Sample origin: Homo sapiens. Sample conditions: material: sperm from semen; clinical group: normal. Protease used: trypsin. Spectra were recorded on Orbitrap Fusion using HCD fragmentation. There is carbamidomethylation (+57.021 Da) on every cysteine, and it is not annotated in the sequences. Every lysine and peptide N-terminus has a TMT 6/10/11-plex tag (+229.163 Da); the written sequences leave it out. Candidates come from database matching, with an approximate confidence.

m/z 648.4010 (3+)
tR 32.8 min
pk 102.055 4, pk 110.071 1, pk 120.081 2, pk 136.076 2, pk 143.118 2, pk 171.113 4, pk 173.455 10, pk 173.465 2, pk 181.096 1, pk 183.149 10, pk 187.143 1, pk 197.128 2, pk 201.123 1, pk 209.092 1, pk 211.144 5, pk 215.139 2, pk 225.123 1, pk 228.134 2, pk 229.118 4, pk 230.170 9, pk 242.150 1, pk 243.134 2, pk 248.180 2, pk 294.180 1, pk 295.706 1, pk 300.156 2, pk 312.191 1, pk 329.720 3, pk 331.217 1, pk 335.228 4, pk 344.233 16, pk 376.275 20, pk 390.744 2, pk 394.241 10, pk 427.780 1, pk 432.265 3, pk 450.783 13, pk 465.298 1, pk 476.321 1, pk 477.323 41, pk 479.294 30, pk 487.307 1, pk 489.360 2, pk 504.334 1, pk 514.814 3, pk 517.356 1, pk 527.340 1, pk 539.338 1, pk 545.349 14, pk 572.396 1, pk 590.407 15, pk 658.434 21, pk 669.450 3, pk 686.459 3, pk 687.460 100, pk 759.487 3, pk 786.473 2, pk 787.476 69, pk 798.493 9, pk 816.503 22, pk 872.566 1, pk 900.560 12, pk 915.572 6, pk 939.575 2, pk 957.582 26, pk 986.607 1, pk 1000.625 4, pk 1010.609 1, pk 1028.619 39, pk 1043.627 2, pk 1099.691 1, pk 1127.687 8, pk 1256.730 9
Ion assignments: y1 +K (376.275) | y2 +T (477.323) | y3 +L (590.407) | y3 2+ (295.706) | y4 +P (687.460) | y4 2+ (344.233) | y5 +E (816.503) | y6 +V (915.572) | y7 +A (986.607) | y8 +G (1043.627) | b1 +T (331.217) | b2 +T (432.265) | b3 +L (545.349) | b4 +L (658.434) | b5 +E (787.476) | b6 +L (900.560) | b7 +G (957.582) | b8 +A (1028.619) | b9 +V (1127.687) | b10 +E (1256.730) | y3-H2O (572.396) | y4-H2O (669.450) | y4-H2O 2+ (335.228) | y5-H2O (798.493) | b3-H2O (527.340) | b7-H2O (939.575) | b8-H2O (1010.609) | a3 (517.356) | a5 (759.487) | a6 (872.566) | a8 (1000.625) | a9 (1099.691) | internal LG-CO (143.118) | internal LG (171.113) | internal PL-CO (183.149) | internal TL-CO (187.143) | internal TL-H2O (197.128) | internal VE-CO (201.123) | internal PL (211.144) | internal TL (215.139) | internal LE-H2O (225.123) | internal GAV (228.134) | internal VE (229.118) | internal LGA (242.150) | internal LE (243.134) | internal PLT-H2O (294.180) | internal ELG (300.156) | internal PLT (312.191) | imm E (102.055) | tag ion (230.170)
Rank 1: TTLLELGAVEPLTK (confidence 0.99)
PTMs: only the fixed ones | Chemical formula: C83[13C]8H157N17[15N]2O26 | Error: +2.9 ppm | Intensity explained: 84% | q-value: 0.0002 | Observed mass: 1942.181 Da